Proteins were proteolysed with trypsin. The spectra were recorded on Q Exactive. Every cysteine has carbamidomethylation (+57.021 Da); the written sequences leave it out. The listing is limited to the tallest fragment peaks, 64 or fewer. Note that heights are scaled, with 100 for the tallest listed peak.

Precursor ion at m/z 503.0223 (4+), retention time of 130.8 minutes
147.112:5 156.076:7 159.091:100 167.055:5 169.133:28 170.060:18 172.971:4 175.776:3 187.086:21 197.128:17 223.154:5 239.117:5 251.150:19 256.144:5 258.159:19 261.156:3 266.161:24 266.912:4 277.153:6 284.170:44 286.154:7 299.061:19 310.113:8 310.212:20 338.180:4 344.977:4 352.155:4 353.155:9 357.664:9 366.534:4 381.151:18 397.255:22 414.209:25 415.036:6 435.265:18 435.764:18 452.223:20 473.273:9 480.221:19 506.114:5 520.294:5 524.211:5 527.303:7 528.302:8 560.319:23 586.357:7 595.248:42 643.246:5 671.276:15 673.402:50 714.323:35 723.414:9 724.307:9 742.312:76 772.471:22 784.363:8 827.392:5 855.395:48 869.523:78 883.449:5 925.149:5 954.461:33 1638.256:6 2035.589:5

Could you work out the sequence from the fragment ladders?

The precursor m/z of 503.0223 at charge 4+ translates to a neutral mass of 2008.060 Da.

We read the y series from the C-terminus, starting from water plus a proton (19.018):
y1 147.112: +128.094 = K
y2 284.170: +137.058 = H
y3 397.255: +113.085 = L/I
y4 560.319: +163.064 = Y
y5 673.402: +113.083 = L/I
y6 772.471: +99.069 = V
y7 869.523: +97.052 = P
Step from the last y ion to MH+: 1139.54 = an unread stretch

b series, N-terminal end first, starting from the mass of a proton (1.007):
b(n) 381.151: +380.144 = an unread stretch
b(n) 480.221: +99.070 = V
b(n) 595.248: +115.027 = D
b(n) 742.312: +147.064 = F
b(n) 855.395: +113.083 = L/I
b(n) 954.461: +99.066 = V

Joining the ladders at b 954.461 and y 869.523: 186.09 = W

Combined: [380.144 Da]VDFLVWPVLYLHK. These steps give only the mass of each gap. I and L are not distinguished.

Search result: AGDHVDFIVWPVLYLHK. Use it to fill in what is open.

AGDH accounts for the 380.144 gap (calc. 380.144).
Whole peptide: calculated 2008.057 Da, measured 2008.060.

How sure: confident
Matched peaks:
| m/z | ion |
|---|---|
| 147.11 | y1 |
| 159.09 | immonium W |
| 169.13 | int. PV-28 |
| 197.13 | int. PV |
| 223.15 | int. LH-28 |
| 251.15 | int. LH |
| 258.16 | y6^3 |
| 266.16 | y2-18 |
| 277.15 | int. LY |
| 284.17 | y2 |
| 286.15 | int. VW |
| 310.11 | int. GDH |
| 310.21 | int. PVL |
| 353.16 | a4 |
| 381.15 | b4 |
| 397.26 | y3 |
| 435.27 | y7^2 |
| 435.76 | y7^2 isotope |
| 452.22 | a5 |
| 473.27 | int. PVLY |
| 480.22 | b5 |
| 528.30 | y8^2 |
| 560.32 | y4 |
| 586.36 | int. PVLYL |
| 595.25 | b6 |
| 673.40 | y5 |
| 714.32 | a7 |
| 723.41 | int. PVLYLH |
| 724.31 | b7-18 |
| 742.31 | b7 |
| 772.47 | y6 |
| 855.40 | b8 |
| 869.52 | y7 |
| 954.46 | b9 |